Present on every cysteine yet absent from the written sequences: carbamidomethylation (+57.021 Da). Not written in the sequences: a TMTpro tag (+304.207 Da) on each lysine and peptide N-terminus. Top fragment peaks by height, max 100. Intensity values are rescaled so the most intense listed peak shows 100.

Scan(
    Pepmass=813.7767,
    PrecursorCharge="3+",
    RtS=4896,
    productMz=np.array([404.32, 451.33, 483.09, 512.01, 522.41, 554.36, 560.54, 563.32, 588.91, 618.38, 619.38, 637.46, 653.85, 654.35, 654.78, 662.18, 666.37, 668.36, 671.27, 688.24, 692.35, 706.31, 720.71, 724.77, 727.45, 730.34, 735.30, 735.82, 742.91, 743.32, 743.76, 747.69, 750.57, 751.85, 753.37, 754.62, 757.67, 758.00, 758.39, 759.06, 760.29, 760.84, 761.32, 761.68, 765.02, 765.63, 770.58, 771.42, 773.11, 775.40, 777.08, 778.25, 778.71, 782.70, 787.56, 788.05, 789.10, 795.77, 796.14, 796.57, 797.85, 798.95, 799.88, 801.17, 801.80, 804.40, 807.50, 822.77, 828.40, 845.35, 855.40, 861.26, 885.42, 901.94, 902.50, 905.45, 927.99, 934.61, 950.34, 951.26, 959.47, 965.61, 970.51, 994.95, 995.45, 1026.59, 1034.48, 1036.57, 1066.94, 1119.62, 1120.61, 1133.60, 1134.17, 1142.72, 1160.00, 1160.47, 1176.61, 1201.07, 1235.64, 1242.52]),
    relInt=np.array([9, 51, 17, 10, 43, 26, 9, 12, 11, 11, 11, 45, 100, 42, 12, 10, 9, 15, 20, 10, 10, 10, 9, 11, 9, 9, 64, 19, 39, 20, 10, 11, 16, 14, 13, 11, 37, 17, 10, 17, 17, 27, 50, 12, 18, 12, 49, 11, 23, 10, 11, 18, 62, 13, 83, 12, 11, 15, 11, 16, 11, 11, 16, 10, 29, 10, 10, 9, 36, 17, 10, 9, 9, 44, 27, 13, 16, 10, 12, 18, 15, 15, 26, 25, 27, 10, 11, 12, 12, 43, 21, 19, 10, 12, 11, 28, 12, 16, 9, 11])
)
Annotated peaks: 451.33 [y1]; 522.41 [y2]; 637.46 [y3]; 750.57 [y4]; 807.50 [y5]; 970.51 [y6]; 1133.60 [y7]; 965.61 [b7]; 1036.57 [b8]; 554.36 [b9++]; 1235.64 [b10]; 618.38 [b10++]; 653.85 [b11++]; 735.30 [b12++]; 901.94 [b15++]
Best hit: GAYGIQAAAQAYYGIDAK
Posterior probability: 0.99
PTMs: only the fixed ones
Monoisotopic mass: 2438.3091 Da
Source protein: Multimodular transpeptidase-transglycosylase (KY5_5163, A0A291QEN7)
Taxon: Streptomyces formicae
Residues whose order the peaks leave open: G1-A7

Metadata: organism=Streptomyces formicae. Conditions of this sample: material: whole-cell biomass; medium: SFM agar; time: 5 days growth. enzyme=trypsin. Data were collected with CID fragmentation on Orbitrap Eclipse. Fragment masses are of low resolution, good to about 0.5 m/z.